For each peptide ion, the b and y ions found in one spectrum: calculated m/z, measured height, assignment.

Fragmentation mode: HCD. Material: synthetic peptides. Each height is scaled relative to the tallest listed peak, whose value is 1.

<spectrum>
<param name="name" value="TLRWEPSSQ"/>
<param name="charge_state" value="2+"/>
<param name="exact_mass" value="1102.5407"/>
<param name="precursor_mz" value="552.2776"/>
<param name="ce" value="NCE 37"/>
<x>147.076 215.139 234.108 321.140 343.685 371.240 392.211 418.193 557.319 686.362 783.415 870.447 889.416 957.479 1002.500</x>
<rel>0.68 0.06 0.44 0.04 0.04 0.24 0.04 0.19 0.14 1.00 0.05 0.24 0.09 0.11 0.01</rel>
<annotation>"y1" "b2" "y2" "y3" "b5++" "b3" "b6++" "y4" "b4" "b5" "b6" "b7" "y7" "b8" "y8"</annotation>
</spectrum>

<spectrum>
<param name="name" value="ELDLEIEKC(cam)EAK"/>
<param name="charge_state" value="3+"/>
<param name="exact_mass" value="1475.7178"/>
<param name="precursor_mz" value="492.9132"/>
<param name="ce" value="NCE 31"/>
<x>147.113 218.150 243.134 318.163 347.193 358.161 382.684 439.226 471.245 503.747 507.223 560.289 600.288 617.803 635.318 674.345 764.361 877.445 1006.487</x>
<rel>0.13 0.21 0.16 0.04 0.03 0.21 0.04 0.28 0.04 0.42 0.15 0.43 0.04 1.00 0.19 0.07 0.33 0.25 0.15</rel>
<annotation>"y1" "y2" "b2" "y5++" "y3" "b3" "y6++" "y7++" "b4" "y8++" "y4" "y9++" "b5" "y10++" "y5" "y11++" "y6" "y7" "y8"</annotation>
</spectrum>

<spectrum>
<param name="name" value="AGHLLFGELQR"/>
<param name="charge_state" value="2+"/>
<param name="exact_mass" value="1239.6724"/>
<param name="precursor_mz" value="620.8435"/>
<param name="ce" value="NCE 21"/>
<x>175.119 266.125 303.178 379.209 416.262 492.293 545.304 556.814 585.325 602.326 639.361 696.383 749.394 825.425 862.478 938.509 975.562 1066.568</x>
<rel>0.09 0.51 0.05 0.63 0.10 0.68 0.06 1.00 0.11 0.63 0.43 0.06 0.84 0.06 0.74 0.05 0.35 0.06</rel>
<annotation>"y1" "b3" "y2" "b4" "y3" "b5" "y4" "y9++" "y10++" "y5" "b6" "b7" "y6" "b8" "y7" "b9" "y8" "b10"</annotation>
</spectrum>

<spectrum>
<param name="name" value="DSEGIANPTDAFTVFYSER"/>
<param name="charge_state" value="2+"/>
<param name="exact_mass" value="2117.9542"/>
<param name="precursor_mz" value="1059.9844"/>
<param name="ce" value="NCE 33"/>
<x>175.119 203.066 304.162 332.109 389.130 391.194 502.214 554.257 573.251 687.294 701.325 716.841 773.862 800.394 901.441 1048.510 1119.547 1234.574 1335.622 1432.674 1546.717 1617.754</x>
<rel>0.10 0.12 0.03 0.05 0.50 0.16 0.16 0.18 0.13 0.04 0.39 0.09 0.01 0.14 0.23 0.19 0.30 0.13 0.09 1.00 0.21 0.19</rel>
<annotation>"y1" "b2" "y2" "b3" "b4" "y3" "b5" "y4" "b6" "b7" "y5" "y12++" "y13++" "y6" "y7" "y8" "y9" "y10" "y11" "y12" "y13" "y14"</annotation>
</spectrum>

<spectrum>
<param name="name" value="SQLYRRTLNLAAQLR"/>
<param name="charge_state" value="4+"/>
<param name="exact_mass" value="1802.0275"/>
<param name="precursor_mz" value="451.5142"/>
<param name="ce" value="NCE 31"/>
<x>175.119 216.098 244.153 288.203 378.212 416.262 453.251 487.299 492.292 509.793 529.986 558.336 566.815 572.672 623.357 658.875 694.394</x>
<rel>0.11 0.03 0.02 0.10 0.03 0.19 0.02 0.67 0.02 0.04 0.12 0.14 1.00 0.04 0.37 0.14 0.03</rel>
<annotation>"y1" "b2" "y4++" "y2" "b9+++" "y3" "b7++" "y4" "y12+++" "b8++" "y13+++" "y5" "b9++" "y14+++" "b10++" "b11++" "b12++"</annotation>
</spectrum>

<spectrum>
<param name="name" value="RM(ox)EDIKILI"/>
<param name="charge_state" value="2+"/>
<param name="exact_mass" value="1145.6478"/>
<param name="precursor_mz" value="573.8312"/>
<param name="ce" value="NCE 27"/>
<x>132.102 245.186 358.270 395.200 433.186 451.742 486.365 508.284 548.213 599.449 661.297 789.392 902.476 1015.560</x>
<rel>0.02 0.31 0.04 0.11 0.01 1.00 0.03 0.64 0.24 0.04 0.44 0.41 0.27 0.01</rel>
<annotation>"y1" "y2" "y3" "b6++" "b3" "b7++" "y4" "b8++" "b4" "y5" "b5" "b6" "b7" "b8"</annotation>
</spectrum>

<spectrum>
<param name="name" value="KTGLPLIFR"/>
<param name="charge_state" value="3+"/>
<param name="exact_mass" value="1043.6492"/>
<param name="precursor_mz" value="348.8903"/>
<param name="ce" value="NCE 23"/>
<x>175.119 218.139 249.158 287.171 322.187 323.208 400.255 435.271 497.308 548.355 610.392 645.408</x>
<rel>0.07 0.06 0.09 0.02 0.49 0.20 0.71 1.00 0.32 0.23 0.29 0.04</rel>
<annotation>"y1" "y3++" "b5++" "b3" "y2" "y5++" "b4" "y3" "b5" "y4" "b6" "y5"</annotation>
</spectrum>

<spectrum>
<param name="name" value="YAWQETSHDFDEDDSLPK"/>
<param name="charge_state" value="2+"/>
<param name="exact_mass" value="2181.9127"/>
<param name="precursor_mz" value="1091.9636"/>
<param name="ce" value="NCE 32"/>
<x>147.113 235.108 244.166 357.250 421.187 444.282 549.246 559.309 674.336 678.288 803.378 817.844 870.326 881.874 918.405 974.913 1003.427 1010.432 1065.474 1118.454 1180.500 1265.522 1317.559 1380.549 1404.591 1505.639 1624.619 1634.682 1739.646 1826.678 1939.762</x>
<rel>0.13 0.07 1.00 0.06 0.07 0.12 0.03 0.07 0.03 0.03 0.06 0.02 0.02 0.02 0.03 0.13 0.02 0.02 0.06 0.06 0.07 0.02 0.10 0.06 0.07 0.07 0.03 0.07 0.07 0.03 0.06</rel>
<annotation>"y1" "b2" "y2" "y3" "b3" "y4" "b4" "y5" "y6" "b5" "y7" "y14++" "b14++" "y15++" "y8" "y16++" "b8" "y17++" "y9" "b9" "y10" "b10" "y11" "b11" "y12" "y13" "b13" "y14" "b14" "b15" "b16"</annotation>
</spectrum>

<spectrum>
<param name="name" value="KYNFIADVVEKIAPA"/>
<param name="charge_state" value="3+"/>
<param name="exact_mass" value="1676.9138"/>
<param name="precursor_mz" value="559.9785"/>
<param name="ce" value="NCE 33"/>
<x>136.074 187.108 258.145 292.166 333.684 364.221 369.203 371.229 406.208 426.716 499.324 553.277 628.366 654.353 666.361 710.895 727.435 737.398 746.414 852.425 941.530 951.493 1012.567 1050.562 1179.604</x>
<rel>0.02 1.00 0.23 0.03 0.05 0.08 0.02 0.10 0.07 0.02 0.14 0.37 0.36 0.01 0.22 0.06 0.22 0.14 0.09 0.57 0.01 0.25 0.01 0.06 0.07</rel>
<annotation>"immonium Y" "y2" "y3" "b2" "b5++" "y7++" "b6++" "y4" "b3" "b7++" "y5" "b4" "y6" "b11++" "b5" "b12++" "y7" "b6" "b13++" "b7" "y9" "b8" "y10" "b9" "b10"</annotation>
</spectrum>